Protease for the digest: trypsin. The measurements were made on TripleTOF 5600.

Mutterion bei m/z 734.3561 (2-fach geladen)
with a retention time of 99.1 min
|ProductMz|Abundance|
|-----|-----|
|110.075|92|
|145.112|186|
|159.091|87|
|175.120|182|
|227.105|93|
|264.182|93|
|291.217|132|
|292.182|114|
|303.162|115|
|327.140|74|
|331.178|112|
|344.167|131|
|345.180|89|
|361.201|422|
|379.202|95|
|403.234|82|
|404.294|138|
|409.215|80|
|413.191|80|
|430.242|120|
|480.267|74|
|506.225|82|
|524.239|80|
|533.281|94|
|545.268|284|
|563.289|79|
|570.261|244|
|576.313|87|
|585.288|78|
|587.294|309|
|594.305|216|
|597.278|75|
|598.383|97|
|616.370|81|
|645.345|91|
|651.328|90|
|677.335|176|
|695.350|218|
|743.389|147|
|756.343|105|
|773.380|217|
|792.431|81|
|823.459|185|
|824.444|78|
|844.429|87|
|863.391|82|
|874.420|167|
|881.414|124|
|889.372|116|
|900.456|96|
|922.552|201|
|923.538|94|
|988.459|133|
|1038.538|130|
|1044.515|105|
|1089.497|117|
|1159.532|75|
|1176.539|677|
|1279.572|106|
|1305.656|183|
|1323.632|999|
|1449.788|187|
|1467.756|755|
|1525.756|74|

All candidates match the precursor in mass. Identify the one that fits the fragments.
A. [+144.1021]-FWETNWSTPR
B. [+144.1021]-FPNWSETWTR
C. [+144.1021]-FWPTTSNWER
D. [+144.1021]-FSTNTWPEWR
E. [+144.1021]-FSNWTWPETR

Answer: D
For the b and y ions, the match counts are 3 for A, 4 for B, 3 for C, 14 for D and 5 for E.

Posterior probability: 99%
Matched peaks: 175.120 y1 | 361.201 y2 | 587.294 y4 | 773.380 y5 | 874.420 y6 | 988.459 y7 | 1089.497 y8 | 545.268 y8(2+) | 1176.539 y9 | 292.182 b1 | 480.267 b3 | 594.305 b4 | 695.350 b5 | 881.414 b6 | 344.167 y2-NH3 | 570.261 y4-NH3 | 756.343 y5-NH3 | 1159.532 y9-NH3 | 677.335 b5-H2O | 264.182 a1 | 227.105 internal PE | 159.091 immonium W | 145.112 whole tag